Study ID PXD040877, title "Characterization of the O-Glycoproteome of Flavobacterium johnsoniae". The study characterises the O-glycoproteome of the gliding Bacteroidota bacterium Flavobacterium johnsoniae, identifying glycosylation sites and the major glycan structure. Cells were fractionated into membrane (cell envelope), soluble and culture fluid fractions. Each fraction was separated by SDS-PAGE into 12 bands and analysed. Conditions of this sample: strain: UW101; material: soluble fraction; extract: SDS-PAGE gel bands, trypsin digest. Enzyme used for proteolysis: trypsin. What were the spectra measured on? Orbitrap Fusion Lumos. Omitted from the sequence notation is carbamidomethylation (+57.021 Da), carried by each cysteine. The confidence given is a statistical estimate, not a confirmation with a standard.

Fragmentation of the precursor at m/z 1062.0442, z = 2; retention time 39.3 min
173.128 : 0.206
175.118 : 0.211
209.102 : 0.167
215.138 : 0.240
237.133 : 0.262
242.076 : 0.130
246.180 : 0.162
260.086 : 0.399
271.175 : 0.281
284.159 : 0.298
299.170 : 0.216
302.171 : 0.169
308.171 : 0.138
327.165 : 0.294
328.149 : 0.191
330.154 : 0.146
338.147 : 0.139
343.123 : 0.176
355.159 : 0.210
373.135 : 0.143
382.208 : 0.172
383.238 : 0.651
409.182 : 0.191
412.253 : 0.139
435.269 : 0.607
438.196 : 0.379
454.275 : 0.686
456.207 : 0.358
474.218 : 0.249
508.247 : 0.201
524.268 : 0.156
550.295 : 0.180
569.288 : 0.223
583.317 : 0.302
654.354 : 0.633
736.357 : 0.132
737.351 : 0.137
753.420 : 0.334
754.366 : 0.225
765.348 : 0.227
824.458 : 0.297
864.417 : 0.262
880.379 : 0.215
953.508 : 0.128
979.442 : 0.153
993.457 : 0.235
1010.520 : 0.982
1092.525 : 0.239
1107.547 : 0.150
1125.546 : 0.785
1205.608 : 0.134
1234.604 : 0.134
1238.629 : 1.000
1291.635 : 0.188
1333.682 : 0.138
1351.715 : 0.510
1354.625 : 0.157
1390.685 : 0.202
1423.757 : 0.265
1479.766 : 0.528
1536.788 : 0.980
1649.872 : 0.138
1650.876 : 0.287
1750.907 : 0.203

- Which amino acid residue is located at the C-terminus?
  Lysine, i.e. K.

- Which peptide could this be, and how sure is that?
  1) GDSITLGGAILDGEAVAEAHVK - 99%

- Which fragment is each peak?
  209.102 = internal AH | 215.138 = internal IT | 237.133 = internal HV | 242.076 = b3-H2O | 246.180 = y2 | 260.086 = b3 | 284.159 = internal SIT-H2O | 299.170 = internal LGGA | 302.171 = internal SIT | 308.171 = internal AHV | 338.147 = internal EAH | 355.159 = b4-H2O | 373.135 = internal DGEA | 383.238 = y3 | 409.182 = internal AEAH | 454.275 = y4 | 456.207 = b5-H2O | 474.218 = b5 | 569.288 = b6-H2O | 583.317 = y5 | 654.354 = y6 | 753.420 = y7 | 754.366 = b9-H2O | 824.458 = y8 | 953.508 = y9 | 1010.520 = y10 | 1125.546 = y11 | 1238.629 = y12 | 1351.715 = y13 | 1479.766 = y15 | 1536.788 = y16 | 1649.872 = y17

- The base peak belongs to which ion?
  The ion y12 gives the peak at m/z 1238.629; it corresponds to the last 12 residues (LDGEAVAEAHVK), charge 1+.

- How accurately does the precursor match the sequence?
  The expected m/z is 1062.0526, making the error -7.9 ppm.